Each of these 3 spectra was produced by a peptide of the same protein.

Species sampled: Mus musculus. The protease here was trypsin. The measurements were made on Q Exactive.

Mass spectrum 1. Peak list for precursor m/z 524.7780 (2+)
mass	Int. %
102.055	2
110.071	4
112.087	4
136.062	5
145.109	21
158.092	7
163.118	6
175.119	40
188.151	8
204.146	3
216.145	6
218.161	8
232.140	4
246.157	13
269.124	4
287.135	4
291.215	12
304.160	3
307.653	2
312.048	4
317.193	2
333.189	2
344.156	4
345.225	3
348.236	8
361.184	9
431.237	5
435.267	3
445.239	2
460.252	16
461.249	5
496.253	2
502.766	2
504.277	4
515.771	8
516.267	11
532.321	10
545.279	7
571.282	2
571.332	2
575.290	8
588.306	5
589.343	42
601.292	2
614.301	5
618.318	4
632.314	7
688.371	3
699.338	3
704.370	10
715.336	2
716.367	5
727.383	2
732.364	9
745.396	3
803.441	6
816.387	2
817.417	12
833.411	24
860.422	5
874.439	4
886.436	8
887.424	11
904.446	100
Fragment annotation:
y1 +R: 175.119
y2 +E: 304.160
y4 +SL: 504.277
y5 +N: 618.318
y6 +N: 732.364
y7 +T: 833.411
b1 +[iTRAQ4plex]-A: 216.145
b2 +T: 317.193
b3 +N: 431.237
b4 +N: 545.279
b5 +S: 632.314
b6 +L: 745.396
b7 +E: 874.439
y1-17: 158.092
y2-17: 287.135
y5-17: 601.292
y6-17: 715.336
y7-17: 816.387
b5-18: 614.301
b6-18: 727.383
a1: 188.151
p-18(2+): 515.771
p-17(2+): 516.267
immonium E: 102.055
immonium R-17: 112.087
tag ion: 145.109
First choice: [iTRAQ4plex]-ATNNSLER (0.99)

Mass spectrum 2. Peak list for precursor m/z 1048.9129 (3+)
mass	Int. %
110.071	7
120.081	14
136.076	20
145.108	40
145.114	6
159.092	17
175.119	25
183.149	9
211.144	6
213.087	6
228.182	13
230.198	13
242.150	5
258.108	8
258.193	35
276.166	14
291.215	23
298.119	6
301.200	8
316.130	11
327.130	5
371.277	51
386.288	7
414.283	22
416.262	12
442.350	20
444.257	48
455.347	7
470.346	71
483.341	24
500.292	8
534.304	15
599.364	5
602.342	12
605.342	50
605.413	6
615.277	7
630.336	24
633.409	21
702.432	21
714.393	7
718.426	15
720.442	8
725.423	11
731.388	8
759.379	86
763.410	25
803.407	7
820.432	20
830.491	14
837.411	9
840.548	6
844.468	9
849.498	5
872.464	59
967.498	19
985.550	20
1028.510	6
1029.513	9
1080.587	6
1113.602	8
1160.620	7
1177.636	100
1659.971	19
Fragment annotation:
y1 +R: 175.119
y7: 763.410
y8 +G: 820.432
y9 +F: 967.498
y10 +L: 1080.587
y11 +P: 1177.636
y12(2+) +K[iTRAQ4plex]: 725.423
y14 +PL: 1659.971
y14(2+): 830.491
b1 +[iTRAQ4plex]-I: 258.193
b3 +GE: 444.257
b4 +W: 630.336
b5 +E: 759.379
b6 +L: 872.464
b7 +I: 985.550
b8 +Q: 1113.602
y8-17: 803.407
y11-17: 1160.620
a1: 230.198
a3: 416.262
a4: 602.342
a5: 731.388
a6: 844.468
internal-PL-28: 183.149
internal-PL: 211.144
internal-IQ: 242.150
internal-QE: 258.108
internal-EW-18: 298.119
internal-EW: 316.130
internal-LK[iTRAQ4plex]: 386.288
internal-PLK[iTRAQ4plex]: 483.341
internal-PLK[iTRAQ4plex]PLF: 840.548
immonium F: 120.081
immonium Y: 136.076
immonium W: 159.092
tag ion: 145.108
First choice: [iTRAQ4plex]-IGEWELIQESGVPLK[iTRAQ4plex]PLFGPGYTGIR (0.99)

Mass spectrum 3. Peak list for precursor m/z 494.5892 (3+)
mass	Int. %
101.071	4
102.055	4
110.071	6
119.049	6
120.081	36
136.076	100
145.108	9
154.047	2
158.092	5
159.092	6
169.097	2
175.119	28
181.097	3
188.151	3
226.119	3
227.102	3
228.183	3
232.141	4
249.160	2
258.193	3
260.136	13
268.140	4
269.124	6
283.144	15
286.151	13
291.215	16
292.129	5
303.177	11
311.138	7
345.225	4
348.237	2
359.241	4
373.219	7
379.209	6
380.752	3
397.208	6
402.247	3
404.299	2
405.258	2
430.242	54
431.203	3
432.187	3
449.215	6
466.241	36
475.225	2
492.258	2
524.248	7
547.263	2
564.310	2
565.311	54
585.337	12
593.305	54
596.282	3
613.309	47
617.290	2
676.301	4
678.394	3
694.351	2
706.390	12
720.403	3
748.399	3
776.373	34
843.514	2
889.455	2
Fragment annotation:
y1 +R: 175.119
y2 +Q: 303.177
y3 +Y: 466.241
y4 +F: 613.309
y5 +Y: 776.373
y6 +I: 889.455
b1 +[iTRAQ4plex]-D: 260.136
b2 +L: 373.219
b3 +G: 430.242
b4 +Y: 593.305
b5 +I: 706.390
y1-17: 158.092
y2-17: 286.151
y3-17: 449.215
y4-17: 596.282
a1: 232.141
a2: 345.225
a3: 402.247
a4: 565.311
a5: 678.394
internal-YF-28: 283.144
internal-YQ: 292.129
internal-YF: 311.138
immonium Q: 101.071
immonium F: 120.081
immonium Y: 136.076
tag ion: 145.108
First choice: [iTRAQ4plex]-DLGYIYFYQR (0.99)

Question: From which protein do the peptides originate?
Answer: Ubiquitin carboxyl-terminal hydrolase 5 (Usp5, P56399).

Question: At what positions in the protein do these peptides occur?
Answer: IGEWELIQESGVPLKPLFGPGYTGIR (304-329), ATNNSLER (747-754), DLGYIYFYQR (846-855).

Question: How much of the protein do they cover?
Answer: Covered: 44 of 858 residues = 5%.